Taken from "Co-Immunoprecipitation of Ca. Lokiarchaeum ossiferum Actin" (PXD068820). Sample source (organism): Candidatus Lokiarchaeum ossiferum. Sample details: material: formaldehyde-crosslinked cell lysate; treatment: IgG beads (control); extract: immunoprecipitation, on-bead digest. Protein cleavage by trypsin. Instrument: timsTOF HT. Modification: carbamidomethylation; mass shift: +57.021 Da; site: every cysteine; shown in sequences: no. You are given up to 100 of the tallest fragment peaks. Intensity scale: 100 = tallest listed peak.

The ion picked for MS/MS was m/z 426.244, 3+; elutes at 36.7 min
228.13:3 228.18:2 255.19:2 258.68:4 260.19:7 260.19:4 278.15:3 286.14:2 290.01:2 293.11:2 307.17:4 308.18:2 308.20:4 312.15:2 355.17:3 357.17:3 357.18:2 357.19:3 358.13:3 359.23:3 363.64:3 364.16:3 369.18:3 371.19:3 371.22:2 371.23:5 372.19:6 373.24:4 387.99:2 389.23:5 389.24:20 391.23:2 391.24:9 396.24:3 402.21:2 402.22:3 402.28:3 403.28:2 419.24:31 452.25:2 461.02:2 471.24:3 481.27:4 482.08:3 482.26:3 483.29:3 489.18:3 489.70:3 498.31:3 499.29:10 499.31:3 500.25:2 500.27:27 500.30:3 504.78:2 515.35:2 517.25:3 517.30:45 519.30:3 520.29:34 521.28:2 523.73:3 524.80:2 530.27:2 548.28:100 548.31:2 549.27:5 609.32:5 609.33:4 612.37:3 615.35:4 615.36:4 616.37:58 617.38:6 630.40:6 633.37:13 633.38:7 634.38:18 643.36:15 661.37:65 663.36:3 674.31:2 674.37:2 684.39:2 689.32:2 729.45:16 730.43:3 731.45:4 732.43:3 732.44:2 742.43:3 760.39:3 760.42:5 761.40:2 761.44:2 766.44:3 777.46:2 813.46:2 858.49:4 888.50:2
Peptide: RVYEIVQELK
P(correct): 99%
Competing matches: none
Molecular formula: C58H97N15O17
Calculated monoisotopic mass: 1275.7187 Da
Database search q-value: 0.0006
Protein: Uncharacterized protein (NEF87_000420, A0ABY6HL61)
Residues the ladder does not order: R1-Y3, L9-K10
Labelled peaks:
- b4, 548.28
- b5, 661.37
- y5, 616.37
- y4, 517.30
- a4, 520.29
- b3, 419.24
- y4-NH3, 500.27
- y3, 389.24
- y6, 729.45
- b5-H2O, 643.36
- a5, 633.37
- y4-H2O, 499.29
- a3, 391.24
- y3-H2O, 371.23
- y7, 858.49
- y2, 260.19
- b6-H2O, 742.43
- int VQ, 228.13
- b3-NH3, 402.21
- b7, 888.50
- b4-H2O, 530.27
- int YE, 293.11